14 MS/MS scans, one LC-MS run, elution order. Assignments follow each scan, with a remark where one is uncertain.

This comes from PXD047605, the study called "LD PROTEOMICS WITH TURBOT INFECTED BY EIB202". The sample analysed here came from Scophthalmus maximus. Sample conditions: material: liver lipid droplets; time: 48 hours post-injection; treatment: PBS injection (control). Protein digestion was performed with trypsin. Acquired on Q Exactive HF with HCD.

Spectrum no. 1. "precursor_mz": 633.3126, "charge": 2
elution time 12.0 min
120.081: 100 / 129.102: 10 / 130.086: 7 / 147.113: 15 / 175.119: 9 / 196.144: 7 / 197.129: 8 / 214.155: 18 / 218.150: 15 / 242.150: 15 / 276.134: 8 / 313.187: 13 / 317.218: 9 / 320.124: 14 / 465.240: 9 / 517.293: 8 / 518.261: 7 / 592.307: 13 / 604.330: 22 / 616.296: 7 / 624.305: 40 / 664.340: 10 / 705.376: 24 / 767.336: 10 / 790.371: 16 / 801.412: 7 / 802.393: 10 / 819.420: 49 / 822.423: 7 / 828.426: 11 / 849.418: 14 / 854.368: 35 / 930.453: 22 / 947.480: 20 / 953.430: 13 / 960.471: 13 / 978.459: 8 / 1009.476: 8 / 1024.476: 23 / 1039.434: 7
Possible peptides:
1. QLAVSSM[Oxidation]DSVGR	0.90
What each peak is: y1 175.119 | a2 214.155 | b2 242.150 | b3 313.187 | precursor-H2O²⁺ 624.305 | y7 767.336 | y8-CH4SO 790.371 | y8 854.368 | y9 953.430 | y10-CH4SO 960.471 | y10 1024.476

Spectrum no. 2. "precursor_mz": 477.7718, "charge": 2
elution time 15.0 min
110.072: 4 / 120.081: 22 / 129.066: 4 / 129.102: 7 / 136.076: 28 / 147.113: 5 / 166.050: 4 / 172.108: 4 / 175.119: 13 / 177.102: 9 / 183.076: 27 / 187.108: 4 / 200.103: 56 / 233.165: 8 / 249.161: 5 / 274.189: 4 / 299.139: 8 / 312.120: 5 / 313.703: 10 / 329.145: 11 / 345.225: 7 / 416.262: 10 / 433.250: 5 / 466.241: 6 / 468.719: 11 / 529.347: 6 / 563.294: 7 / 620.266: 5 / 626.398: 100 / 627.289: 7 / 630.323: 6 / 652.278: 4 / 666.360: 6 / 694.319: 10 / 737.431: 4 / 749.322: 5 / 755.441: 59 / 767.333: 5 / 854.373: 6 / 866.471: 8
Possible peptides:
1. AQEPLAAVR	0.99
What each peak is: a2 172.108 | y1 175.119 | b2-NH3 183.076 | b2 200.103 | y2 274.189 | b3-NH3 312.120 | y6²⁺ 313.703 | b3 329.145 | y3 345.225 | y4 416.262 | y8-H2O²⁺ 433.250 | y5 529.347 | y6 626.398 | y7-H2O 737.431 | y7 755.441 | y8-NH3 866.471

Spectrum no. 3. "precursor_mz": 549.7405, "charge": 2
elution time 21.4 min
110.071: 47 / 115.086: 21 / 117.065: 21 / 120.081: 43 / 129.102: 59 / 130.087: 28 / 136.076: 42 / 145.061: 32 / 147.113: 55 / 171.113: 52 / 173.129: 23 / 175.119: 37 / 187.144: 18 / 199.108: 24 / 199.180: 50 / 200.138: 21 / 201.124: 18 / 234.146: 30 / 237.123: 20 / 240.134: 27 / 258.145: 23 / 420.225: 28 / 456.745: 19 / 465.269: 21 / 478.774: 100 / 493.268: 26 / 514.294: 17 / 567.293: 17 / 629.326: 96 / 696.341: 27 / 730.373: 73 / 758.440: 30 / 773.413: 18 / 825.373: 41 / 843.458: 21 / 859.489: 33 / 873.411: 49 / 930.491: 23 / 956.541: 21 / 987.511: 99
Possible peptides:
1. SGEEEFWSK	0.99
What each peak is: a2 117.065 | imm(F) 120.081 | y1-H2O 129.102 | y1-NH3 130.087 | b2 145.061 | y1 147.113 | y2 234.146 | y3 420.225 | y4 567.293 | y5 696.341 | y6 825.373

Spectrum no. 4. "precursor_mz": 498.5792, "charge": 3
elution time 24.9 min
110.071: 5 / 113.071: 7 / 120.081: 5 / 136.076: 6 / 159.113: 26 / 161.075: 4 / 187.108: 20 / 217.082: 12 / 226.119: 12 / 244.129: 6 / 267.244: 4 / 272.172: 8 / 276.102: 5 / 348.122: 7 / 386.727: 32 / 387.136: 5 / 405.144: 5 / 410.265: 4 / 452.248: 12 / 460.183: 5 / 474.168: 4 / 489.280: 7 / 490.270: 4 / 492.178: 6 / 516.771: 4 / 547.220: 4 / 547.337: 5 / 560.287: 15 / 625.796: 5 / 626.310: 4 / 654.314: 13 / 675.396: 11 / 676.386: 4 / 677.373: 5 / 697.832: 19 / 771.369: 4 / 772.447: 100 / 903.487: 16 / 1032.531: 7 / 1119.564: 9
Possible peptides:
1. VSGMSEMPGAFKPR	0.99
What each peak is: imm(F) 120.081 | a2 159.113 | b2 187.108 | internal SE 217.082 | b3-H2O 226.119 | b3 244.129 | y2 272.172 | internal SGM 276.102 | internal MSE 348.122 | y7²⁺ 386.727 | internal GMSE 405.144 | y8²⁺ 452.248 | y9²⁺ 516.771 | y4 547.337 | y10²⁺ 560.287 | y12²⁺ 654.314 | y6 675.396 | y13²⁺ 697.832 | y7 772.447 | y8 903.487 | y9 1032.531 | y10 1119.564

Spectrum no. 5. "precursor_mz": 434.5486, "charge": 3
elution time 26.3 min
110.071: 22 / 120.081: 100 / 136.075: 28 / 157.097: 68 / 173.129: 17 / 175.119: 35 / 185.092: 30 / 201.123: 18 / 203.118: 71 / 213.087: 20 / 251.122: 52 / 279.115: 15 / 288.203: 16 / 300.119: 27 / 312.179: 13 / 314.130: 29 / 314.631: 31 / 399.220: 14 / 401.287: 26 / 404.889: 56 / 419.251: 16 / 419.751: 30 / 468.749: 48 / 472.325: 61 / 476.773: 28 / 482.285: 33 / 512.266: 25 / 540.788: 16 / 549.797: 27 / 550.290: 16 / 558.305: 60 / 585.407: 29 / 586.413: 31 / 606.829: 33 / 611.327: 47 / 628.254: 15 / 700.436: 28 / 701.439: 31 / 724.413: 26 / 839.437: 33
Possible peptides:
1. FMSPDIEAVHR	0.99
What each peak is: imm(H) 110.071 | imm(F) 120.081 | y1 175.119 | a2 251.122 | b2 279.115 | internal SPD 300.119 | y2 312.179 | y8²⁺ 468.749 | y4 482.285 | y9²⁺ 512.266 | y5 611.327 | y6 724.413 | y7 839.437
Looks chimeric with: SPYNHDIALLR/3 at m/z 433.57, with b2 185.092 | y2 288.203 | y3 401.287 | y4 472.325 | y5 585.407 | y6 700.436

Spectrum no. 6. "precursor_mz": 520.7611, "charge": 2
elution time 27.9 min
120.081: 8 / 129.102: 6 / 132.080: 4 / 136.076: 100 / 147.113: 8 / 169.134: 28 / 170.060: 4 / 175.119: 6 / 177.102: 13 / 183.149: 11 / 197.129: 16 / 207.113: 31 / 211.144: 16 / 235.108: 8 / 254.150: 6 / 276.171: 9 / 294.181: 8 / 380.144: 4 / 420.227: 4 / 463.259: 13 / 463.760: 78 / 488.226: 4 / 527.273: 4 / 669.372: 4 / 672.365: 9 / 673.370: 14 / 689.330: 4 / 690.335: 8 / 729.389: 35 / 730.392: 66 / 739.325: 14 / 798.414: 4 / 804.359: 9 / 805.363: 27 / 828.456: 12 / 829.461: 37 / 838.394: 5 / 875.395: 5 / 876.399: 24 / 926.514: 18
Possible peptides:
1. NQEYLAFR	0.65
2. something unlisted	0.35
What each peak is: imm(F) 120.081 | imm(Y) 136.076 | y1 175.119 | y5 669.372 | y6 798.414

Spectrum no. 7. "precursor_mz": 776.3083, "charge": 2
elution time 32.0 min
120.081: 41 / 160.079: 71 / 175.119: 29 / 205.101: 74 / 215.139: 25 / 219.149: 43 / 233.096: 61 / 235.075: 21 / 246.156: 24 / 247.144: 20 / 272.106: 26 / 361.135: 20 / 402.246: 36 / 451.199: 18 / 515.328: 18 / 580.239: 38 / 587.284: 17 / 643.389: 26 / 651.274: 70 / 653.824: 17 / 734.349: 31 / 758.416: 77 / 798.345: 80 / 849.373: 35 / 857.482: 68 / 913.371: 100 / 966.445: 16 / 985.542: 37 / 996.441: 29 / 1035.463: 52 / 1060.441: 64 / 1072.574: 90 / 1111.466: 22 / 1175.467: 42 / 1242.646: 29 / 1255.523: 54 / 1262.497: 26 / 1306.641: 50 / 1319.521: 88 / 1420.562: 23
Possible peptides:
1. MTGSDFDFAEM[Oxidation]ER	0.99
What each peak is: imm(F) 120.081 | y1 175.119 | a2 205.101 | b2 233.096 | b3-H2O 272.106 | internal TGSD 361.135 | y3 451.199 | y4 580.239 | y5 651.274 | y6-CH4SO 734.349 | y6 798.345 | y7-CH4SO 849.373 | y7 913.371 | y8-CH4SO 996.441 | y8 1060.441 | y9-CH4SO 1111.466 | y9 1175.467 | y11-CH4SO 1255.523 | y10 1262.497 | y11 1319.521 | y12 1420.562
Looks chimeric with: VFSM[Oxidation]SQVDQLGVAR/2 at m/z 776.90, with y2 246.156 | b2 247.144 | y4 402.246 | y5 515.328 | y6 643.389 | y7 758.416 | y8 857.482 | y9 985.542 | y10 1072.574 | y12 1306.641

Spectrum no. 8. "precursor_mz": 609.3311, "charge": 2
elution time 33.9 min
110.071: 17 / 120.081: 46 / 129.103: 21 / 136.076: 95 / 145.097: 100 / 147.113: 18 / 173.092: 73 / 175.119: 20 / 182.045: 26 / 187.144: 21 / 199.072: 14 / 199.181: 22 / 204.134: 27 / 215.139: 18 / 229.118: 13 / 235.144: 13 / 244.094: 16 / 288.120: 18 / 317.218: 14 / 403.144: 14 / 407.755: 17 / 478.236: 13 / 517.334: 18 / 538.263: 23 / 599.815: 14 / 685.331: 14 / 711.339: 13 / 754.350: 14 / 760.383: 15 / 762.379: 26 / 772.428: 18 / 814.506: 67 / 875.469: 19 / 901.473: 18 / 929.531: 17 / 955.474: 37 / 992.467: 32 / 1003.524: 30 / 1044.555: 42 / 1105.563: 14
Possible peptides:
1. LTGALSGWTSPK	0.90
What each peak is: y1-H2O 129.103 | y1 147.113 | a2 187.144 | b2 215.139 | y7 762.379 | y8 875.469 | y10 1003.524

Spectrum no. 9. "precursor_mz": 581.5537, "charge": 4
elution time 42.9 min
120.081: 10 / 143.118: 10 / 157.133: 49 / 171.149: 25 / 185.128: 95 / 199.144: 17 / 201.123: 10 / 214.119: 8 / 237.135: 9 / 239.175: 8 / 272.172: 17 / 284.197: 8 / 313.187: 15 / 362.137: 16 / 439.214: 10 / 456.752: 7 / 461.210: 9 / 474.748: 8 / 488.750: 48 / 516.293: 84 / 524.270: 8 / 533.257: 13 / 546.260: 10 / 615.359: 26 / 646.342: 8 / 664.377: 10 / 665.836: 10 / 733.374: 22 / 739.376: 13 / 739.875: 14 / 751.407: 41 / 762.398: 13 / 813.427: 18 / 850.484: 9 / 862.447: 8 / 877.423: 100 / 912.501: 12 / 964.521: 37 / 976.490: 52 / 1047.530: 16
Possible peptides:
1. VHTIVVSVQHDDFISLEEQK	0.90
What each peak is: imm(F) 120.081 | b2 237.135 | y8-NH3²⁺ 488.750 | y4 533.257 | y5 646.342 | b12²⁺ 665.836 | y6 733.374 | b13²⁺ 739.376 | b13²⁺ M+1 739.875
Looks chimeric with: VVNVSSFVGVR/2 at m/z 581.83, with b2 199.144 | b3 313.187 | y6 664.377 | y7 751.407 | y8 850.484 | y9 964.521

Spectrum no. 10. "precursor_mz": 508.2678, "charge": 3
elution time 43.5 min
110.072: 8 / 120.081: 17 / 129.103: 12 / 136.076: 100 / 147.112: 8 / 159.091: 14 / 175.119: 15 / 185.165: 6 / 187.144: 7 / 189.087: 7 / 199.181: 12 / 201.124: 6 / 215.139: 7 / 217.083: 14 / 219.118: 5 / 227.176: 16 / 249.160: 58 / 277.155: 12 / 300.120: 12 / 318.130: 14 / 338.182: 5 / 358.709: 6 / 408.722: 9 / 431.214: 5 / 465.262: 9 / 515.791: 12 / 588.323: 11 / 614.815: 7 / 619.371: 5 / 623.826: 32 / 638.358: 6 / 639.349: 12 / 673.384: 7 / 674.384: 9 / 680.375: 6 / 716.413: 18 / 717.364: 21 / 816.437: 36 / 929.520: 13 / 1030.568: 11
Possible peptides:
1. YLSETIVEHLYR	0.99
What each peak is: imm(H) 110.072 | imm(Y) 136.076 | y1 175.119 | internal TI-CO 187.144 | internal SE-CO 189.087 | internal LS 201.124 | internal TI 215.139 | internal SE 217.083 | a2 249.160 | b2 277.155 | internal SET-H2O 300.120 | internal SET 318.130 | y2 338.182 | y6²⁺ 408.722 | internal LSET 431.214 | y7²⁺ 465.262 | y8²⁺ 515.791 | y4 588.323 | y10-H2O²⁺ 614.815 | y10²⁺ 623.826 | y5 717.364 | y6 816.437 | y7 929.520 | y8 1030.568

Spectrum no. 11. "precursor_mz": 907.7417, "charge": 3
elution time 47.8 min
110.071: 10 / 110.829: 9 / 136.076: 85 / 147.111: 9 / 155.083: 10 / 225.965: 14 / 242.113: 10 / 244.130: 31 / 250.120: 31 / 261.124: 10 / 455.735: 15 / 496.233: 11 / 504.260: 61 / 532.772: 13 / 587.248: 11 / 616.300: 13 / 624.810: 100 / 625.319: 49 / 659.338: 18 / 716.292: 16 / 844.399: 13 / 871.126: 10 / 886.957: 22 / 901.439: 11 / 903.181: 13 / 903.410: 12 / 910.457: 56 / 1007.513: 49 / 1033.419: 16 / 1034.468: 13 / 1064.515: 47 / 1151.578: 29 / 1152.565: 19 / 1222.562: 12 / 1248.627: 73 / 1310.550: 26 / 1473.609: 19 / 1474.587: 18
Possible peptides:
1. NYPYGPPGGYDEYPSGPPSYTSLSR	0.90
What each peak is: imm(Y) 136.076 | internal GP 155.083 | internal PSG 242.113 | a2 250.120 | internal YP 261.124 | y8²⁺ 455.735 | y9²⁺ 504.260 | y10²⁺ 532.772 | internal PPGGYD 587.248 | y12-NH3²⁺ 616.300 | y12²⁺ 624.810 | b9 903.410 | y8 910.457 | y9 1007.513 | y11 1151.578 | y23²⁺ 1222.562 | y12 1248.627 | b12 1310.550 | b13 1473.609

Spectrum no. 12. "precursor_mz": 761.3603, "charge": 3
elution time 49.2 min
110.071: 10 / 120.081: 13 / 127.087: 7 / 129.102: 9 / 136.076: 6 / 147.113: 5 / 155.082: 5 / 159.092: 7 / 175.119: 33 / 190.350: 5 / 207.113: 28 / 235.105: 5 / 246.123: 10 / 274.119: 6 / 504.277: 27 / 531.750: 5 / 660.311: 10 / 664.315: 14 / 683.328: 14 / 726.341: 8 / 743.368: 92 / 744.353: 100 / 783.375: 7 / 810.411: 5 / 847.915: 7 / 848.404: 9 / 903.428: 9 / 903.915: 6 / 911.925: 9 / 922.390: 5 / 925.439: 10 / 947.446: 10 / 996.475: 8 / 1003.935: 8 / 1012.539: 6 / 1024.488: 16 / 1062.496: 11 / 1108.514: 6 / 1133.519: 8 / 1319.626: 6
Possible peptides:
1. SFGPAQEFVWAHDSSQYAVR	0.99
What each peak is: imm(H) 110.071 | imm(F) 120.081 | imm(Y) 136.076 | imm(W) 159.092 | y1 175.119 | a2 207.113 | b2 235.105 | b3-H2O 274.119 | y9²⁺ 531.750 | y11²⁺ 660.311 | y17³⁺ 664.315 | y18³⁺ 683.328 | y13²⁺ 783.375 | y7 810.411 | y14²⁺ 847.915 | y15-NH3²⁺ 903.428 | y15²⁺ 911.925 | y8 925.439 | y16²⁺ 947.446 | y18²⁺ 1024.488 | y9 1062.496 | y10 1133.519 | y11 1319.626

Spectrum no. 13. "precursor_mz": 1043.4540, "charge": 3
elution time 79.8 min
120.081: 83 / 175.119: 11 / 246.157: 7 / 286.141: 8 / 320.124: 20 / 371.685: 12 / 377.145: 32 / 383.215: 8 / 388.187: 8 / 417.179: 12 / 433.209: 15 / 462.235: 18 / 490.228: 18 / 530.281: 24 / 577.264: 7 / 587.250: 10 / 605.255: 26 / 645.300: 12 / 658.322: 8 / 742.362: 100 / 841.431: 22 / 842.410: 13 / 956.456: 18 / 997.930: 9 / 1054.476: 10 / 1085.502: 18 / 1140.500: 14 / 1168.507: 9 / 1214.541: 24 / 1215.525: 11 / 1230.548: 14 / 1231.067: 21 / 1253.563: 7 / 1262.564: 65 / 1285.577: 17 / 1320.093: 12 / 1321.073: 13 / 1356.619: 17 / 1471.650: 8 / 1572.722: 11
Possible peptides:
1. DGFGLDPFGDLGAFM[Oxidation]TDAAEEDVPDFHAR	0.99
What each peak is: imm(F) 120.081 | y1 175.119 | y2 246.157 | internal GLD 286.141 | b3 320.124 | y6²⁺ 371.685 | b4 377.145 | y3 383.215 | internal DPFG 417.179 | internal FGLD 433.209 | a5 462.235 | b5 490.228 | y4 530.281 | a6 577.264 | b6-H2O 587.250 | b6 605.255 | y6 742.362 | y7 841.431 | y8 956.456 | y18²⁺ 997.930 | y19²⁺ 1054.476 | y9 1085.502 | y21²⁺ 1140.500 | y10 1214.541 | y23-H2O²⁺ 1253.563 | b13 1262.564 | y11 1285.577 | y12 1356.619 | y13 1471.650

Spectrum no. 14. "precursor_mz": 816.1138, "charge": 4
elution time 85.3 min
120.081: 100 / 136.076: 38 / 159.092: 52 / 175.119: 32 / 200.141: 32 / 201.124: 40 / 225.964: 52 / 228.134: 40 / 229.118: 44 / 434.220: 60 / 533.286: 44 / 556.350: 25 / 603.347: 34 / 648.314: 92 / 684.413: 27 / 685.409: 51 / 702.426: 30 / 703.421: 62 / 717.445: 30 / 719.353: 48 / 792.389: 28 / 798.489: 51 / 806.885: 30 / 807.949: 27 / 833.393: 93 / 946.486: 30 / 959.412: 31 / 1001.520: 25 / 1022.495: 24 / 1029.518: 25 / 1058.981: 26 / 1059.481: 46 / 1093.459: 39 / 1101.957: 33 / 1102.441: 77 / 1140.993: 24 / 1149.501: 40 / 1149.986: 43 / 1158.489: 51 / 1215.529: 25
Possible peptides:
1. VEVYHEDSWGTVC[Carbamidomethyl]DDHWSIINADVVC[Carbamidomethyl]R	0.90
What each peak is: imm(Y) 136.076 | imm(W) 159.092 | y1 175.119 | internal IN-CO 200.141 | a2 201.124 | internal IN 228.134 | b2 229.118 | y3 434.220 | y4 533.286 | y5 648.314 | y6 719.353 | y7 833.393 | y8 946.486 | b8 959.412 | y18²⁺ 1058.981 | y18²⁺ M+1 1059.481 | b18²⁺ 1101.957 | b19²⁺ 1158.489